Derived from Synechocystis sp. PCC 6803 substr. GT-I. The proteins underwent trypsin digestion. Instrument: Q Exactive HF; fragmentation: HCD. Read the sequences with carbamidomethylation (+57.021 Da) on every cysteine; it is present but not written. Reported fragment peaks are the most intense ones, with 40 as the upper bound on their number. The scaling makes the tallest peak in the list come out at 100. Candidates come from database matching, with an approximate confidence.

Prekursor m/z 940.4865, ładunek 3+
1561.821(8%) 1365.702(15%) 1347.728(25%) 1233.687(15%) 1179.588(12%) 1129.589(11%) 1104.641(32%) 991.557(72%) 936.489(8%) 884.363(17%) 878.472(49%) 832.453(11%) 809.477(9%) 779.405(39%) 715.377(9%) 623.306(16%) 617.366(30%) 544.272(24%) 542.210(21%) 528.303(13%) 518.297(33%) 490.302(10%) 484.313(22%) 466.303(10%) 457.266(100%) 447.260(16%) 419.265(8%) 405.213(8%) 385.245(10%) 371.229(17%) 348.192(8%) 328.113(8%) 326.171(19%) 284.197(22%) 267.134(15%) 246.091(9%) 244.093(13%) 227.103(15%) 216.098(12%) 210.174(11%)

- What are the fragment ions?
  267.134 (y2+), 623.306 (y6+), 779.405 (y7+), 878.472 (y8+), 991.557 (y9+), 1104.641 (y10+), 1233.687 (y11+), 1347.728 (y12+), 1561.821 (y14+), 284.197 (b3+), 447.260 (b4+), 518.297 (b5+), 617.366 (b6+), 832.453 (b8+), 1365.702 (y25-H2O++), 419.265 (a4+), 490.302 (a5+), 216.098 (SQ internal), 244.093 (NE internal), 328.113 (PDD internal), 348.192 (LYA internal), 542.210 (PDDVD internal)

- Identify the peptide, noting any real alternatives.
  {"AVLYAVSQPDDVDVNEIIVRPTASTF": "very strong"}

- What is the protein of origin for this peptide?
  Slr0315 protein (slr0315, Q55922), residues 219 to 244.

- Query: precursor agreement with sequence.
  Theoretical m/z = 940.4869, thus error = -0.4 ppm.